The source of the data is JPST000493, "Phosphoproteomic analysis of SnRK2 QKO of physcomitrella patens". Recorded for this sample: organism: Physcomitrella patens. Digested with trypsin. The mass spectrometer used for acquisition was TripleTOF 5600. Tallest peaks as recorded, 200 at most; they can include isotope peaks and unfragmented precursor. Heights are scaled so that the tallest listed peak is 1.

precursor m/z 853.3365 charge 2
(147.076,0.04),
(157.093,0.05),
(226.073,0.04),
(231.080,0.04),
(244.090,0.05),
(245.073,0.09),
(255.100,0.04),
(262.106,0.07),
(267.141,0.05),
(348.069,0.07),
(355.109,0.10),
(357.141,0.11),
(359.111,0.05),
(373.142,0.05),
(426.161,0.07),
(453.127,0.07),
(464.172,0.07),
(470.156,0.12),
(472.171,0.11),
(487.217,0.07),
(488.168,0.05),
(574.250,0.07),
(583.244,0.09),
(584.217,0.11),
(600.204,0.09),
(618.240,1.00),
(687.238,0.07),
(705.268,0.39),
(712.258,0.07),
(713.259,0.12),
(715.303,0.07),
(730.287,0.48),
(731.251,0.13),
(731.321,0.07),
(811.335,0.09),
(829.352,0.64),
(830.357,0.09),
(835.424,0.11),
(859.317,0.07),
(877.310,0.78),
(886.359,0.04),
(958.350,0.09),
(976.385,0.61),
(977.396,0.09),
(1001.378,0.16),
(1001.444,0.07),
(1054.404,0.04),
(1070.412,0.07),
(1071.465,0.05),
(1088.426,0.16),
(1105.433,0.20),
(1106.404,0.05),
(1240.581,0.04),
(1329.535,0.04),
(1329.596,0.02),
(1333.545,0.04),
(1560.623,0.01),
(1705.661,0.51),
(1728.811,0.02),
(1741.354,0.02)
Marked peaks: 147.076: y1, 262.106: y2, 464.172: y4, 618.240: y6, 705.268: y7, 877.310: y9, 976.385: y10, 1105.433: y11, 1333.545: y13, 244.090: b2, 373.142: b3, 488.168: b4, 730.287: b6, 829.352: b7, 1088.426: b10, 1329.535: b13, 245.073: y2-NH3, 859.317: y9-H2O, 470.156: b4-H2O, 583.244: b5-H2O, 584.217: b5-NH3, 713.259: b6-NH3, 811.335: b7-H2O, 1070.412: b10-H2O, 1705.661: precursor, 357.141: internal GDSP, 472.171: internal PGSDD, 830.357: b7 isotope, 977.396: y10 isotope
Sequence: ENEDLEVGDSPGSDDQ
Probability: 99%
PTMs: none
Elemental formula: C66H100N18O35
Theoretical neutral mass: 1704.6598 Da
Share of listed intensity explained: 77%
Bonds covered: 12 of 15
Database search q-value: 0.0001
Measured neutral mass: 1704.658 Da